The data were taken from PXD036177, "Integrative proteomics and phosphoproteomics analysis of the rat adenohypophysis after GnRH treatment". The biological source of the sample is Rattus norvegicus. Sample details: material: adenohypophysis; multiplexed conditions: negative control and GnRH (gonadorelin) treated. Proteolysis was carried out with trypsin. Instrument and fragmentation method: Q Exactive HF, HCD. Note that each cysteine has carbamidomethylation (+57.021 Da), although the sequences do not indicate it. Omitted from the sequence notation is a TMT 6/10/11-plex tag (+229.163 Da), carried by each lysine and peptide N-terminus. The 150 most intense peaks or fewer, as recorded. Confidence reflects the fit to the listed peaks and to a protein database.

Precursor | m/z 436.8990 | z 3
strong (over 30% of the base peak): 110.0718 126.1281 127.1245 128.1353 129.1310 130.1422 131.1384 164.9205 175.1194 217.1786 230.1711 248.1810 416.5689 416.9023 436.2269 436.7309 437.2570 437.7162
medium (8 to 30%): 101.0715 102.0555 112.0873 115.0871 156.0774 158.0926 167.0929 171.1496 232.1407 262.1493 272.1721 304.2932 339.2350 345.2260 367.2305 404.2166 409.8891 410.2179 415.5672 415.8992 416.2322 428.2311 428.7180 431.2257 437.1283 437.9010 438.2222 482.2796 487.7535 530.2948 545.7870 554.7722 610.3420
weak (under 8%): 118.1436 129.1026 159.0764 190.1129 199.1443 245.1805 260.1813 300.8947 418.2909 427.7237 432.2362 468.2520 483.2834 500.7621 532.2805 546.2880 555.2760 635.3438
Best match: HM(+15.99)GQQHLGR
Confidence: 99%
PTMs: oxidation on M2; Molecular formula: C51[13C]4H90N19[15N]O15S; Calculated monoisotopic mass: 1307.6720 Da; Intensity explained: 45%; Backbone bonds with an ion: 6 of 8; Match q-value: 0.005; Taxon: Rattus norvegicus
Peak annotations:
101.0715 imm Q
110.0718 imm H
112.0873 imm R-NH3
126.1281 reporter ion
127.1245 reporter ion
128.1353 reporter ion
129.1310 reporter ion
130.1422 reporter ion
131.1384 reporter ion
158.0926 y1-NH3+
175.1194 y1+
230.1711 tag ion
232.1407 y2+
339.2350 a1+
345.2260 y3+
367.2305 b1+
415.5672 prec-CH4SO+++
415.8992 prec-CH4SO+++ 13C
416.2322 prec-CH4SO+++ 13C2
431.2257 prec-NH3+++
482.2796 y4+
483.2834 y4+ 13C
610.3420 y5+
635.3438 b4-CH4SO+